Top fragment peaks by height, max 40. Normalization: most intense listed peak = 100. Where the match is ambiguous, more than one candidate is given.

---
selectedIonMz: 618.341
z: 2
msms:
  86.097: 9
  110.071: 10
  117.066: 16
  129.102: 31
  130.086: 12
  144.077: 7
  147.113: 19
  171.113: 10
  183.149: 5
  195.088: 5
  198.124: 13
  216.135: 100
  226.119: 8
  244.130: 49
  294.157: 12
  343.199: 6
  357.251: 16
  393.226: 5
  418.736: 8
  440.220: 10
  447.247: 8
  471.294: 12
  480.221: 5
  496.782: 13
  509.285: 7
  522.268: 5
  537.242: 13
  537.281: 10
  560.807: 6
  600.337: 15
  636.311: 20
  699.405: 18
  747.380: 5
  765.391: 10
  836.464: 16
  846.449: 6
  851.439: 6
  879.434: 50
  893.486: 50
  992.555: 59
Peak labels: nothing assigned
Call: not identified
Precursor neutral mass: 1234.667 Da

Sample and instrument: The sample is from Borreliella burgdorferi. Conditions of this sample: run type: fraction series; strain: B31-5A4; extract: total proteome, high pH reversed-phase fractionation; fraction: fraction 14.